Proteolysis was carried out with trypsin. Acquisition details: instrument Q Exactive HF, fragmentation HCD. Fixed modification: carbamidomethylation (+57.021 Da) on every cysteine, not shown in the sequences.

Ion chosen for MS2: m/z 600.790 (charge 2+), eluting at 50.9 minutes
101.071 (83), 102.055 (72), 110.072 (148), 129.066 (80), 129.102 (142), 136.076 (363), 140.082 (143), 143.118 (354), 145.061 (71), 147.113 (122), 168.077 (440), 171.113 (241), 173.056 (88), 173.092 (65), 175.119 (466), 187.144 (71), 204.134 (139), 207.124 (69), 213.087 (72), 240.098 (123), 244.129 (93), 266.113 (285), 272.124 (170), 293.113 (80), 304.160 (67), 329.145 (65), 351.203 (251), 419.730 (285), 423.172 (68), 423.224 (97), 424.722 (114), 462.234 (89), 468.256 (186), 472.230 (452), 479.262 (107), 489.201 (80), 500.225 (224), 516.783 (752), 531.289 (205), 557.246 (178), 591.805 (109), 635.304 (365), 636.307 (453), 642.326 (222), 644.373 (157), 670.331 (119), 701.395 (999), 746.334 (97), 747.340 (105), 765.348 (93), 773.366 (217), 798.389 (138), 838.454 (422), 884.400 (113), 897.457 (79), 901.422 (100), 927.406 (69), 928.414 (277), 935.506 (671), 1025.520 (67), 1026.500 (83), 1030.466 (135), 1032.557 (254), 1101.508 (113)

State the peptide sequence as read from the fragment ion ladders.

With m/z 600.790 and charge 2+, the precursor has a neutral mass of 1199.565 Da.

The y series goes from the C-terminus, and its starting value is water plus a proton (19.018):
y1 147.113: +128.095 = K
y2 204.134: +57.021 = G
y3 351.203: +147.069 = F
y4 479.262: +128.059 = Q
y5 642.326: +163.064 = Y
y6 773.366: +131.040 = M
y7 901.422: +128.056 = Q
y8 1030.466: +129.044 = E
y9 1101.508: +71.042 = A
Last y ion to MH+: 99.06 = V

Calculated mass 1199.564 Da; matched peptide VAEQMYQFGK.

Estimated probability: 99%
Assignments: 147.113 [y1], 204.134 [y2], 351.203 [y3], 479.262 [y4], 642.326 [y5], 773.366 [y6], 901.422 [y7], 1030.466 [y8], 1101.508 [y9], 171.113 [b2], 129.102 [y1-18], 462.234 [y4-17], 884.400 [y7-17], 143.118 [a2], 329.145 [internal AEQ], 423.172 [internal QMY], 101.071 [imm(Q)], 102.055 [imm(E)], 136.076 [imm(Y)]
Looks chimeric with: DGVYEPDFEK, charge 2, m/z 599.77; its peaks: 173.056 [b2], 272.124 [b3], 423.224 [y3], 635.304 [y5], 927.406 [y7]